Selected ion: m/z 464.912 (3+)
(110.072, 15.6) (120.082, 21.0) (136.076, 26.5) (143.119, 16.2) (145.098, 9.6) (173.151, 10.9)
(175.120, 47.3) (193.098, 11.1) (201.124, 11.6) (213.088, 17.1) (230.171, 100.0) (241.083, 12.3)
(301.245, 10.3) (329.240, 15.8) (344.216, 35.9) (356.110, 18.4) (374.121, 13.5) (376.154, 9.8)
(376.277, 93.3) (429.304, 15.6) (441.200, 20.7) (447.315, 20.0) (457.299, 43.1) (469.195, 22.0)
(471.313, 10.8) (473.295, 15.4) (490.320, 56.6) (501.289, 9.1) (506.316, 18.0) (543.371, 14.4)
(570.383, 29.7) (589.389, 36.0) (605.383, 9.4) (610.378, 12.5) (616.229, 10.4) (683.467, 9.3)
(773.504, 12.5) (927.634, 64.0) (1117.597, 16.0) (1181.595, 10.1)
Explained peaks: whole tag 230.171; b2-H2O 241.083; b3-H2O 356.110; b3 374.121; int. DIM[Oxidation] 376.154; y1 376.277; b4-H2O 469.195; y2-NH3 473.295; y2 490.320; y3 589.389; b5-H2O 616.229; y8-NH3 1117.597
Top candidate: EEDIM[Oxidation]AVVNK[TMT6plex]
Confidence: likely
Alternative assignments: -

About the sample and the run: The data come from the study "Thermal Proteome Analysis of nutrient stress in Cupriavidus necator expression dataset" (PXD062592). Biological source: Cupriavidus necator H16. Experimental condition: strain: H16; material: cells. enzyme=trypsin. For these measurements the instrument was Q Exactive. Multiply charged fragments may be listed at their singly charged m/z, since the data were charge-deconvoluted.